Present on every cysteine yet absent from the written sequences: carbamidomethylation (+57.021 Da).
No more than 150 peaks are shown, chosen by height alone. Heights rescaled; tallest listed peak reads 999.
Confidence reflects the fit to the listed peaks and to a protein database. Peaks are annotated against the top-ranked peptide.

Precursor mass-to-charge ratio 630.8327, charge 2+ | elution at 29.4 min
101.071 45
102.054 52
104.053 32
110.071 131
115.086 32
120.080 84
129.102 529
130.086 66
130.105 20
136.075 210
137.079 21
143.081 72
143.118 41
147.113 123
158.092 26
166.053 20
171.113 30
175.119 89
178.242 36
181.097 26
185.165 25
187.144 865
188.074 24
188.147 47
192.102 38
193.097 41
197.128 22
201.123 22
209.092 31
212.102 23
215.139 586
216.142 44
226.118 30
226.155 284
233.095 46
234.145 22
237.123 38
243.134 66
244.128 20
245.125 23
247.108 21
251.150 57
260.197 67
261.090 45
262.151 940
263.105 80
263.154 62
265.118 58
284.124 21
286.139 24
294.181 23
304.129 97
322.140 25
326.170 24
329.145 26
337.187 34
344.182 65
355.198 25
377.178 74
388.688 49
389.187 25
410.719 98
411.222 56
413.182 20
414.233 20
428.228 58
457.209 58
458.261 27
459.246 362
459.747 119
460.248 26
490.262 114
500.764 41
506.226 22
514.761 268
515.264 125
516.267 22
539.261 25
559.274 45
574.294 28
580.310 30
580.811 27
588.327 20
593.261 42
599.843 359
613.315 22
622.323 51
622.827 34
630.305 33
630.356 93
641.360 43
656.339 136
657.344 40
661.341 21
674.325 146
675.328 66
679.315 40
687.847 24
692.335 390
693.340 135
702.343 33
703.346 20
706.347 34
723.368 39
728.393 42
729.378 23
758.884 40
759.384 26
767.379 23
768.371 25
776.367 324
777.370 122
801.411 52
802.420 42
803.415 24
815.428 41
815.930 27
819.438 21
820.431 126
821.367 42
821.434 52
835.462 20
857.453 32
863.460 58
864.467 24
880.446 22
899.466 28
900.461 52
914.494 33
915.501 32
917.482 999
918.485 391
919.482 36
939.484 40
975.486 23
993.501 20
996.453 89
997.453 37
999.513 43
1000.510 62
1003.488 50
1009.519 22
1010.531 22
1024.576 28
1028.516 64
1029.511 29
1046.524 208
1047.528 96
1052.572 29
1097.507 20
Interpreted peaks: 175.119 y1+; 262.151 y2+; 377.178 y3+; 490.262 y4+; 692.335 y5+; 820.431 y6+; 410.719 y6++; 917.482 y7+; 459.246 y7++; 1046.524 y8+; 580.310 y9++; 215.139 b2+; 344.182 b3+; 999.513 b8+; 158.092 y1-NH3+; 245.125 y2-NH3+; 674.325 y5-H2O+; 899.466 y7-H2O+; 900.461 y7-NH3+; 1028.516 y8-H2O+; 514.761 y8-H2O++; 197.128 b2-H2O+; 326.170 b3-H2O+; 187.144 a2+; 622.323 parent-NH3++; 226.155 internal-PK; 243.134 internal-LE; 337.187 internal-EPK-H2O; 355.198 internal-EPK; 428.228 internal-PKW[+15.9949]; 656.339 internal-PKW[+15.9949]ID; 102.054 imm(E); 188.147 a2+ 13C; 216.142 b2+ 13C; 263.154 y2+ 13C; 411.222 y6++ 13C; 459.747 y7++ 13C; 460.248 y7++ 13C2; 515.264 y8-H2O++ 13C; 580.811 y9++ 13C; 622.827 parent-NH3++ 13C; 657.344 internal-PKW[+15.9949]ID 13C; 675.328 y5-H2O+ 13C; 693.340 y5+ 13C; 821.434 y6+ 13C; 918.485 y7+ 13C; 919.482 y7+ 13C2; 1029.511 y8-H2O+ 13C; 1047.528 y8+ 13C
Suggested sequence: TLEPKW[+15.9949]IDSR
Probability: 90%
Alternative assignments: n/a
Modifications: oxidation on W6
Share of listed intensity explained: 60%
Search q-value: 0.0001
From protein: Large ribosomal subunit protein uL16 (rplP, A0A0H5B2S9)
Species: Prevotella intermedia

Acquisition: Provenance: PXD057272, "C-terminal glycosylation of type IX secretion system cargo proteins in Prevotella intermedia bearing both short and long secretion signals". Sample from Prevotella intermedia ATCC 25611 = DSM 20706. Recorded for this sample: strain: ATCC 25611; medium: brain-heart infusion and tryptic soy broth with hemin, vitamin K and cysteine; time: 24 h growth. Protease for the digest: trypsin. Run on Orbitrap Fusion Lumos.